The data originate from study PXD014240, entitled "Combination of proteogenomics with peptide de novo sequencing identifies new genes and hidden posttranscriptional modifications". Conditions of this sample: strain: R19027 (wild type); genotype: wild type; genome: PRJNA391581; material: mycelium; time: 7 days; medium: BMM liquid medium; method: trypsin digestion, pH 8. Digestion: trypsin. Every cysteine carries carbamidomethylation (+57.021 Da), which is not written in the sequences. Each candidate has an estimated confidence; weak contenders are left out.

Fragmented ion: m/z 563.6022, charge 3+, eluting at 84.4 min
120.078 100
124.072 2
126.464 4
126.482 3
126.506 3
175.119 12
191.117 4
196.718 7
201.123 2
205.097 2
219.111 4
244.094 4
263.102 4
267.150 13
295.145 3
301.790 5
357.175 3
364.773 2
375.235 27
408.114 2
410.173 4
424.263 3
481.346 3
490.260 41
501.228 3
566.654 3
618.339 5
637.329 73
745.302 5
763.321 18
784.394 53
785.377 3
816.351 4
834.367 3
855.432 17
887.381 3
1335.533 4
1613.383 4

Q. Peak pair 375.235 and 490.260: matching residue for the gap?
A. The separation is 115.025, consistent with aspartate (D) at residue mass 115.027.

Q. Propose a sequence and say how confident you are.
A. QDLSGFDAAFFDVTR (prob. 99%)

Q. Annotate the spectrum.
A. imm(F) at 120.078, y1 at 175.119, internal AF-CO at 191.117, internal LS at 201.123, internal GF at 205.097, internal AF at 219.111, b2 at 244.094, internal FD at 263.102, internal FF-CO at 267.150, internal FF at 295.145, b3 at 357.175, y3 at 375.235, y4 at 490.260, b5 at 501.228, y5 at 637.329, b7-H2O at 745.302, b7 at 763.321, y6 at 784.394, b8-H2O at 816.351, b8 at 834.367, y7 at 855.432, b9-H2O at 887.381